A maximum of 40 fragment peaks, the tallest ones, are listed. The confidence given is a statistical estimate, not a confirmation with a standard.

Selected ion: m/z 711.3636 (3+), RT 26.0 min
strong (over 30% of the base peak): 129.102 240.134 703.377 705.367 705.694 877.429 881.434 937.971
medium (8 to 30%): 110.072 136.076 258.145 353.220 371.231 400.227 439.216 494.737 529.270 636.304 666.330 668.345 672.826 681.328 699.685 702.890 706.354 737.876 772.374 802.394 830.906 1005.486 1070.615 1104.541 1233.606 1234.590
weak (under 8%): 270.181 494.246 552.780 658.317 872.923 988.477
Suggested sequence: EKLTGELQEVQPNHEAGPR (0.99)
Modified residues: none
Formula: C90H146N28O32
Monoisotopic mass: 2131.0658 Da
Share of listed intensity explained: 76%
Cleavages seen: 12 of 18
Protein match: Golgi integral membrane protein 4 (Golim4, Q8BXA1)
Assigned peaks: y8 at 877.429 | parent-NH3^3 at 705.694 | y16^2 at 881.434 | b2-H2O at 240.134 | y17^2 at 937.971 | parent-H2O^3 at 705.367 | y8^2 at 439.216 | b3 at 371.231 | y9 at 1005.486 | y15^2 at 830.906 | y13^2 at 737.876 | y5 at 529.270 | y9-NH3^2 at 494.737 | y10 at 1104.541 | b2 at 258.145 | b3-H2O at 353.220 | imm. H at 110.072 | y12-NH3^2 at 672.826 | b12-NH3^2 at 668.345 | y11 at 1233.606 | y4 at 400.227 | y12^2 at 681.328 | y6 at 666.330 | b14^2 at 802.394 | y9-NH3 at 988.477 | y16-NH3^2 at 872.923 | y9-H2O^2 at 494.246 | y10^2 at 552.780

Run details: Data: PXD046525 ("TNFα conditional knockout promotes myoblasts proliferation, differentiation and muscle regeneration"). The sample is from Mus musculus. Sample conditions: material: primary myoblasts; genotype: floxed control (Tnf flox); time: 2 days differentiation; extract: nuclear protein fraction. Proteins were subjected to digestion with trypsin. The mass spectrometer used was Orbitrap Exploris 480, with HCD as the fragmentation method.